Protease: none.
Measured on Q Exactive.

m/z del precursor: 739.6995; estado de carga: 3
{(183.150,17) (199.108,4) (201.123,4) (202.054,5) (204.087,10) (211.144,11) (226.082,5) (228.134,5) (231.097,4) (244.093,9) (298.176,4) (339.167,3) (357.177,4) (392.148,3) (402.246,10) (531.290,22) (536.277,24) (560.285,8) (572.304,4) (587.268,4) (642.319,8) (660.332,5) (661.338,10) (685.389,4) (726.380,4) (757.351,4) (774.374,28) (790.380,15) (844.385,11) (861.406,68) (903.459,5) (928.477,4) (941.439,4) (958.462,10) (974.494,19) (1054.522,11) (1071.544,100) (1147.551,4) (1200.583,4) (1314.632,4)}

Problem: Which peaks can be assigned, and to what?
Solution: {"402.246": "y3", "531.290": "y4", "660.332": "y5", "774.374": "y6", "861.406": "y7", "974.494": "y8", "1071.544": "y9", "536.277": "y9²⁺", "1200.583": "y10", "1314.632": "y11", "560.285": "b5", "661.338": "b6", "790.380": "b7", "903.459": "b8", "228.134": "y2-H2O", "642.319": "y5-H2O", "757.351": "y6-NH3", "844.385": "y7-NH3", "1054.522": "y9-NH3", "726.380": "b7-CH4SO", "183.150": "internal PL-CO", "201.123": "internal VT", "211.144": "internal PL", "226.082": "internal NE-H2O", "231.097": "internal TE", "244.093": "internal NE", "298.176": "internal PLS", "339.167": "internal ELN-H2O", "357.177": "internal ELN"}

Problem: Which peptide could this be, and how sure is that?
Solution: AM(+15.99)KNVTELNEPLSNEERNL 99%

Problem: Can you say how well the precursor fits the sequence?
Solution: The calculated value is m/z 739.6987, and the resulting error is +1.1 ppm.

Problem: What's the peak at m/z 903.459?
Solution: m/z 903.459 is identified as b8, representing the first 8 residues (AMKNVTEL), charge 1+.

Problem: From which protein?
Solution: 14-3-3 protein gamma (Ywhag, P61982, Mus musculus), residues 26 to 44.

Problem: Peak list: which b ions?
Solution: b5, b6, b7 and b8.